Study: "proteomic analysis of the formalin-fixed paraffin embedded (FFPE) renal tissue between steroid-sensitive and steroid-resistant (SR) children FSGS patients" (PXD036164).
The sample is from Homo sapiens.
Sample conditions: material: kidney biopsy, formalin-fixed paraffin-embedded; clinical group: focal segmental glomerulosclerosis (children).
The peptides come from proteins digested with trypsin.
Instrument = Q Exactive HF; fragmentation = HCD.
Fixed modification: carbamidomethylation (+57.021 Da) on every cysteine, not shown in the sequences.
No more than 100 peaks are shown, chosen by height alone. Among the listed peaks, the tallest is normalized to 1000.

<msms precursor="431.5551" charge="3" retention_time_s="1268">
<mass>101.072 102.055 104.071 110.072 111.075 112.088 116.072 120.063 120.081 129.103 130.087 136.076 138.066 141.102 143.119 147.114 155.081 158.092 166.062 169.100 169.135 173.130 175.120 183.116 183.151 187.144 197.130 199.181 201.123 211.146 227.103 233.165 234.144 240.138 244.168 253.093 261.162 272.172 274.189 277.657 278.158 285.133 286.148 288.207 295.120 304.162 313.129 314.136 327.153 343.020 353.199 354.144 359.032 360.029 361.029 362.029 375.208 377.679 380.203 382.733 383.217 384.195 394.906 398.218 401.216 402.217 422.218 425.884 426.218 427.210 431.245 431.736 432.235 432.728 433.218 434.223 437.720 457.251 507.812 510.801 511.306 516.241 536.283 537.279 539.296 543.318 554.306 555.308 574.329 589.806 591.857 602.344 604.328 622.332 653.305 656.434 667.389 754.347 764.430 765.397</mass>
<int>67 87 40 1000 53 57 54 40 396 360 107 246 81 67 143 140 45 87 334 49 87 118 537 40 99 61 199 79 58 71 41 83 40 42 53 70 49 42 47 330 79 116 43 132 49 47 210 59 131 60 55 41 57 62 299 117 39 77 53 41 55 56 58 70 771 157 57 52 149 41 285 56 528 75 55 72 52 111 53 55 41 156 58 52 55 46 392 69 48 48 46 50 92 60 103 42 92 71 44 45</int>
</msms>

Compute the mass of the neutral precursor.
The calculation (m/z − 1.00728) × 3 returns 1291.643 Da.

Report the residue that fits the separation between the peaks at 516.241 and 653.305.
The gap equals 137.064 and corresponds to histidine (H), which has a residue mass of 137.059.

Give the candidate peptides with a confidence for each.
[+27.9949]-HFILTHDPER
Assignment confidence: 85%
Competing matches: none

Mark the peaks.
110.072 imm(H), 401.216 y3+, 175.120 y1+, 120.081 imm(F), 166.062 b1+, 313.129 b2+, 402.217 y3+ iso1, 516.241 y4+, 426.218 b3+, 327.153 y5++, 285.133 a2+, 653.305 y5+, 102.055 imm(E), 158.092 y1-NH3+, 233.165 internal FI-CO, 138.066 a1+, 377.679 y6++, 434.223 y7++, 754.347 y6+, 253.093 internal HD, 398.218 a3+, 622.332 b5-H2O+, 112.088 imm(R-NH3), 384.195 y3-NH3+, 539.296 b4+, 380.203 b6-H2O++, 111.075 imm(H) iso1, 425.884 p-NH3+++, 437.720 b7-H2O++, 261.162 internal FI, 295.120 b2-H2O+, 304.162 y2+, 286.148 y2-H2O+, 227.103 internal PE, 354.144 internal THD, 511.306 a4+

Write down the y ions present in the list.
y1, y2, y3, y4, y5, y6 and y7.

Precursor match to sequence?
The error is +9.7 ppm, given a calculated m/z of 431.5509.

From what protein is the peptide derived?
D-amino-acid oxidase (DAO, P14920), residues 212 to 221.